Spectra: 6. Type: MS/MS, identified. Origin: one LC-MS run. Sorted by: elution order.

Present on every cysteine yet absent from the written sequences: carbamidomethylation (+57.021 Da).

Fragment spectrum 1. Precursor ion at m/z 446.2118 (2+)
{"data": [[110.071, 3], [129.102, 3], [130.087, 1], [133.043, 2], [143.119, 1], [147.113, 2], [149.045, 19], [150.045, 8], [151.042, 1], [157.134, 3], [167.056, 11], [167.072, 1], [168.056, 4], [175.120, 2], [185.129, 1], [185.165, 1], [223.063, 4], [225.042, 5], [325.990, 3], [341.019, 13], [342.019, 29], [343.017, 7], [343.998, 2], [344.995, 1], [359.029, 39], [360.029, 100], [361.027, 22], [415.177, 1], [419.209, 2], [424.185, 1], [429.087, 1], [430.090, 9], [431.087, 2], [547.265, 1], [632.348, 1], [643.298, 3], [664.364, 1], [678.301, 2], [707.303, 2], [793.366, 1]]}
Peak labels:
175.120,y1
419.209,y3
547.265,y4
707.303,y5
185.129,b2
643.298,y5-64
157.134,a2
133.043,imm C(cam)
Interpretation: ALCQPM[Oxidation]R (90%)
Mods: oxidation on M6 | Precursor error: -1.3 ppm | Observed mass: 890.409 Da

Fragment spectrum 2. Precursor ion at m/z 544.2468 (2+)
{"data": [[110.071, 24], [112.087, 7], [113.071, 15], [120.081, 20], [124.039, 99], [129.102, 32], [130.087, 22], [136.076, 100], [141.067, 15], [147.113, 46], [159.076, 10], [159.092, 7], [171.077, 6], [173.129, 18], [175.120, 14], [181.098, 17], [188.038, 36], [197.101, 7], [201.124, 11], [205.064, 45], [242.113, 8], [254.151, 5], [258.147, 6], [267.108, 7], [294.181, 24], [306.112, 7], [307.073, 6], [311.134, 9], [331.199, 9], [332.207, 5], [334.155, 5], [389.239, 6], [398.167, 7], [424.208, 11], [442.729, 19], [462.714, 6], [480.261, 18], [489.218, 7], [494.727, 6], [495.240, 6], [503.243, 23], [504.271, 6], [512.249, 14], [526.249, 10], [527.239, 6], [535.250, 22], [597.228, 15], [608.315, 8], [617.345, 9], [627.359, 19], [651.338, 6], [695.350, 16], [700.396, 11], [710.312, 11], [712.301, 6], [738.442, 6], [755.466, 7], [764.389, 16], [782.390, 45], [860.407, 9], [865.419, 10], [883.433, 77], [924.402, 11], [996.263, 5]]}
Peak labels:
147.113,y1
294.181,y2
480.261,y3
608.315,y4
695.350,y5
782.390,y6
883.433,y7
205.064,b2
306.112,b3
129.102,y1-18
130.087,y1-17
865.419,y7-18
141.067,b2-64
242.113,b3-64
512.249,prec-64^2
120.081,imm F
159.092,imm W
Interpretation: GM[Oxidation]TSSQWFK (99%)
Mods: oxidation on M2 | Precursor error: -1.3 ppm | Observed mass: 1086.479 Da

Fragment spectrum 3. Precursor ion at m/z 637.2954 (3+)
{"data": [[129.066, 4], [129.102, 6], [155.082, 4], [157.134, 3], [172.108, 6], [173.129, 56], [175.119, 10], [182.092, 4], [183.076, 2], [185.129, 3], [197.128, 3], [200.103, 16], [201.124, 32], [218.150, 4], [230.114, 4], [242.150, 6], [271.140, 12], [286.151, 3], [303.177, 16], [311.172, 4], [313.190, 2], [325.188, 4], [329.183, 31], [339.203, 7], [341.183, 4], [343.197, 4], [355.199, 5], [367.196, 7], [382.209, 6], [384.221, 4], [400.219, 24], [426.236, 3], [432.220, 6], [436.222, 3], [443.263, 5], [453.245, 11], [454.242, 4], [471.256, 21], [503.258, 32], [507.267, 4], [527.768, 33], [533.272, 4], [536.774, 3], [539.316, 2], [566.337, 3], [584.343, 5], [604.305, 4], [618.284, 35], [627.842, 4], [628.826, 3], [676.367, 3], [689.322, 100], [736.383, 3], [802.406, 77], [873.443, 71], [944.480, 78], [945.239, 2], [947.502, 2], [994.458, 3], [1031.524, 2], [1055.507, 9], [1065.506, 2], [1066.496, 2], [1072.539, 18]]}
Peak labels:
175.119,y1
303.177,y2
507.267,y4
994.458,y8
286.151,y2-17
230.114,a2
Interpretation: EQM[Oxidation]AQQLAEETQGFQR (90%)
Mods: oxidation on M3 | Precursor error: +0.4 ppm | Observed mass: 1908.864 Da

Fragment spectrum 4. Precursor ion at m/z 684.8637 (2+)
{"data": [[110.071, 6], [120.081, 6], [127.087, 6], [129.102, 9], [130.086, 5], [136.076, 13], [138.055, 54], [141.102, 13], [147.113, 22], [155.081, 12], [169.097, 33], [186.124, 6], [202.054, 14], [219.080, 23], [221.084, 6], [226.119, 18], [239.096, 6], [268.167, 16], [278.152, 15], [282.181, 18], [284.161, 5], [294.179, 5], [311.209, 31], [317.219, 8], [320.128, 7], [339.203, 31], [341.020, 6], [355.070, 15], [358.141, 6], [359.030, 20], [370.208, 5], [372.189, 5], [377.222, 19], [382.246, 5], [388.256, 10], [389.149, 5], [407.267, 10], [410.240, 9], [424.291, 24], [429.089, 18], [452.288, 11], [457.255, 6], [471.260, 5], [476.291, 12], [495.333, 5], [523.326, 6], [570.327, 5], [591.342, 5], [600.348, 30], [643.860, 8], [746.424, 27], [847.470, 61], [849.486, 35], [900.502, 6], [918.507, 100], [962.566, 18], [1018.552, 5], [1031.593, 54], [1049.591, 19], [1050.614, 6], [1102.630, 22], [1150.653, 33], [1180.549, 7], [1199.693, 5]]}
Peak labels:
147.113,y1
317.219,y3
388.256,y4
849.486,y8
962.566,y9
1150.653,y11
219.080,b2
320.128,b3
129.102,y1-18
130.086,y1-17
1031.593,y10-18
155.081,b2-64
389.149,b4-18
370.208,int GQLA
136.076,imm Y
Interpretation: AM[Oxidation]TSLYGQLAGLK (99%)
Mods: oxidation on M2 | Precursor error: +0.7 ppm | Observed mass: 1367.713 Da
Likely also present: LGPALATGNVVVMK (2+, m/z 685.40): b3 268.167, y2 278.152, b4 339.203, y3 377.222, b5 452.288, y4 476.291, b6 523.326, y7 746.424, y8 847.470, y9 918.507, y11 1102.630

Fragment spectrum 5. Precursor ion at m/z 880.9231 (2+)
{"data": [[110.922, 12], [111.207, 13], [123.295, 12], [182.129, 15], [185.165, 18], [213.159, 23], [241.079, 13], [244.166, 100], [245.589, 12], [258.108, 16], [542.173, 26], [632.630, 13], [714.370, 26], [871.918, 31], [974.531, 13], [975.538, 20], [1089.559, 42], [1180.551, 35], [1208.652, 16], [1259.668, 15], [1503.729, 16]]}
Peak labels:
244.166,y2
714.370,y6
974.531,y8
1089.559,y9
1259.668,y11
1503.729,y13
258.108,b2
241.079,b2-17
542.173,b5-17
871.918,prec-18^2
Interpretation: QEEDGLDFLNNLEPK (90%)
Mods: none | Precursor error: +2.9 ppm | Observed mass: 1759.832 Da

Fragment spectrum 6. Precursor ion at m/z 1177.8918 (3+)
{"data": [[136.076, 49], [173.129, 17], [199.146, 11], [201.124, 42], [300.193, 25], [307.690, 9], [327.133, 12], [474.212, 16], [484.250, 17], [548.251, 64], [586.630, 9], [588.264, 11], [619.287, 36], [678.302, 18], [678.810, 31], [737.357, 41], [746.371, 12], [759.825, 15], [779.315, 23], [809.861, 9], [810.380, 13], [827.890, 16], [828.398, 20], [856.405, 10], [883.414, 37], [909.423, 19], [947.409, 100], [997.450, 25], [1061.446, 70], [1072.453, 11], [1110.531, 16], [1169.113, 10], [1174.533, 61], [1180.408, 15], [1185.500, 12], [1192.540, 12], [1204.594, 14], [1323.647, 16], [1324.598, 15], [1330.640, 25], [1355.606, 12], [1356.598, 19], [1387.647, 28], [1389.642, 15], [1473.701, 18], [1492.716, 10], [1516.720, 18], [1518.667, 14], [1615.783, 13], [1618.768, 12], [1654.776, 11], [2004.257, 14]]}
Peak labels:
548.251,y4
619.287,y5
779.315,y6
947.409,y8
474.212,y8^2
1061.446,y9
1174.533,y10
1330.640,y12
1387.647,y13
1615.783,y15
201.124,b2
300.193,b3
1654.776,b15
484.250,y4-64
883.414,y8-64
997.450,y9-64
1110.531,y10-64
1323.647,y13-64
1473.701,b14-18
173.129,a2
199.146,int VV
327.133,int YY
136.076,imm Y
Interpretation: TVVPADNSCLFTSVYYVVEGGVLNPACAPEM[Oxidation]R (90%)
Mods: oxidation on M31 | Precursor error: +0.4 ppm | Observed mass: 3530.654 Da

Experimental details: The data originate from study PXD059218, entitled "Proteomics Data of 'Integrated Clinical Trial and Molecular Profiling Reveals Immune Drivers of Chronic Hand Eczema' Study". The sample material stems from Homo sapiens. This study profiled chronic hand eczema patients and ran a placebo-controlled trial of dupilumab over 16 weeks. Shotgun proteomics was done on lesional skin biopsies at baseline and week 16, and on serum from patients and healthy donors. 4-mm lesional hand skin biopsies (or serum); trypsin digestion; label-free shotgun LC-MS/MS on an Orbitrap Exploris 480. Sample details: material: skin. Digestion protease: trypsin. Instrument used: Orbitrap Exploris 480. Fragmentation used: HCD.